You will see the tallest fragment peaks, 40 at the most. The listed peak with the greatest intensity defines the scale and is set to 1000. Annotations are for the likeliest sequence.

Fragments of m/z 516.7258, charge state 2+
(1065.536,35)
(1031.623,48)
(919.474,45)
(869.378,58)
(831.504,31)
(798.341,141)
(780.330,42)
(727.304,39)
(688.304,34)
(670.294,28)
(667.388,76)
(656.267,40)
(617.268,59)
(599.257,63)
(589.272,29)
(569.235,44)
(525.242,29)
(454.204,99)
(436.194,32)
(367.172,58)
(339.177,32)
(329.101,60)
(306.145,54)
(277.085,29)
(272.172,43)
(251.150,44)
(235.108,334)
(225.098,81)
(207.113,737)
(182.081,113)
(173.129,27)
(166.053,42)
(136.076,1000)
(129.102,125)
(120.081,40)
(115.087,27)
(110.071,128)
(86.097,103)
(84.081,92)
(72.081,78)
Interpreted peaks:
y1 +Y: 182.081
y4 +HSY: 569.235
y5 +S: 656.267
y6 +A: 727.304
y7 +A: 798.341
y8 +A: 869.378
b2 +YA: 235.108
b3 +A: 306.145
b7: 688.304
y7-H2O: 780.330
b7-H2O: 670.294
a2: 207.113
internal SH: 225.098
internal AASH: 367.172
imm(H): 110.071
imm(Y): 136.076
Interpretation: YAAASHSYY - 0.99
Formula: C48H61N11O15 | Calculated mass: 1031.4349 Da | Mass error: +2.1 ppm | Intensity explained: 69% | Bonds covered: 7 of 8 | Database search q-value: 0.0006 | Protein: Probable ATP-dependent RNA helicase DDX20 (DDX20, Q9UHI6) | Observed mass: 1031.437 Da | Residues whose order the peaks leave open: H6-S7

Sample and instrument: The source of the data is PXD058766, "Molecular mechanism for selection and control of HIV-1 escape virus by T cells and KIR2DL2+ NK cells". Organisms in this study: Homo sapiens and Human immunodeficiency virus 1. Sample conditions: strain: CD4.221-C*12:02; material: B lymphoblastoid cells; treatment: HIV-1 NL4-3 PolV472A infection; genotype: virus Pol V472A mutant; time: 3 days post infection; extract: HLA class I peptides (W6/32 immunoprecipitation); fraction: odd fraction pool. No protease was used to prepare these peptides. Note that the instrument was Q Exactive HF.